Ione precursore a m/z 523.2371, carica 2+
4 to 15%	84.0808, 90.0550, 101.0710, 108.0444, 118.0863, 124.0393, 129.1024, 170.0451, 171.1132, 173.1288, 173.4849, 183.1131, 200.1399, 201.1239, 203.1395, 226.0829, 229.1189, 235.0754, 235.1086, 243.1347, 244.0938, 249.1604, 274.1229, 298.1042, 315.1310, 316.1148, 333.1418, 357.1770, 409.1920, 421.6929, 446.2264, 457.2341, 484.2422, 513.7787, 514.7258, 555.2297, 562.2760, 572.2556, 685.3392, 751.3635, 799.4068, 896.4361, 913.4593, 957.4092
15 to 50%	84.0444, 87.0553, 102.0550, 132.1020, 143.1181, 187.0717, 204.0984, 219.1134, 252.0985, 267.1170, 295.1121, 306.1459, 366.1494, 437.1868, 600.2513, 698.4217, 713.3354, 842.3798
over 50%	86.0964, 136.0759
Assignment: YMAAYIENA
Match probability: 0.99
Calculated monoisotopic mass: 1044.4586 Da
Precursor mass error: +1.0 ppm
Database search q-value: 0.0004
Species: Homo sapiens
Neutral mass: 1044.460 Da
Assignments: immonium L/I 86.0964, immonium Y 136.0759, y2 204.0984, a2 267.1170, b6 713.3354, b5 600.2513, immonium E-H2O 84.0444, b4 437.1868, b2 295.1121, immonium E 102.0550, immonium N 87.0553, b3 366.1494, y2-NH3 187.0717, b7 842.3798, internal-AAY 306.1459, y3 333.1418, y4 446.2264, internal-EN-H2O 226.0829, a5 572.2556, y3-NH3 316.1148, internal-MAA 274.1229, y1 90.0550, y3-H2O 315.1310, parent-NH3^2 514.7258, a4 409.1920, a6 685.3392, internal-IE 243.1347, internal-AY 235.1086, internal-EN 244.0938, internal-IEN 357.1770, y7 751.3635

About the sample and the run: The sample was prepared from Homo sapiens. The sample: run type: fraction series; strain: SK-N-MC expressing HLA-A*02:01; material: cells; health: Ewing sarcoma; treatment: interferon gamma; dose: 100 IU/mL; time: 24 h; extract: HLA class I peptides (bb7.2 immunoprecipitation); fraction: 8. Digestion: none; peptides measured without protease treatment. The measurements used Orbitrap Fusion as the mass spectrometer and HCD for fragmentation.